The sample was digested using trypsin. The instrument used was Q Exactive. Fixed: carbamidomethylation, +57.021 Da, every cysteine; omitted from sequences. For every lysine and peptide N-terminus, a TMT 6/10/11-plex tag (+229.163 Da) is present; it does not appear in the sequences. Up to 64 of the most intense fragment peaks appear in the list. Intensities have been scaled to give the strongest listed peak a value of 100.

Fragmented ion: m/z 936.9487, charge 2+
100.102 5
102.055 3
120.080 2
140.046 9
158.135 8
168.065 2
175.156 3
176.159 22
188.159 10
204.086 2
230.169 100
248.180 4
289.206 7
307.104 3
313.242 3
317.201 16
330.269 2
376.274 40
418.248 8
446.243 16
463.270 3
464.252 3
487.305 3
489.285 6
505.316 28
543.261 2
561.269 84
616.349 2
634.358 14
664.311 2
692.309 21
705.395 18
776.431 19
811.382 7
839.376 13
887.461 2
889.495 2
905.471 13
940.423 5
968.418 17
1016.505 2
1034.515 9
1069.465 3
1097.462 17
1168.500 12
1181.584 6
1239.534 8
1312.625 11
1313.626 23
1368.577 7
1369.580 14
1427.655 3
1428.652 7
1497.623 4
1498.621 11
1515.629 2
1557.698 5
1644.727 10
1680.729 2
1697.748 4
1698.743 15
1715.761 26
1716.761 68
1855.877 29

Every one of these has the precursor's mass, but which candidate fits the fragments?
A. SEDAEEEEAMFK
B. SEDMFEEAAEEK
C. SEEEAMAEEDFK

Choose B, SEDMFEEAAEEK. Series b and y, matched ions: 7 for A, 21 for B and 5 for C.

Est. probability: 0.99
What each peak is: 102.055 Imm-E; 120.080 Imm-F; 230.169 tag ion; 289.206 a(1); 317.201 b(1); 376.274 y(1); 418.248 a(2); 446.243 b(2); 487.305 y(2)-18; 505.316 y(2); 543.261 b(3)-18; 561.269 b(3); 616.349 y(3)-18; 634.358 y(3); 664.311 a(4); 692.309 b(4); 705.395 y(4); 776.431 y(5); 811.382 a(5); 839.376 b(5); 887.461 y(6)-18; 905.471 y(6); 940.423 a(6); 968.418 b(6); 1016.505 y(7)-18; 1034.515 y(7); 1069.465 a(7); 1097.462 b(7); 1168.500 b(8); 1181.584 y(8); 1239.534 b(9); 1312.625 y(9); 1368.577 b(10); 1427.655 y(10); 1497.623 b(11)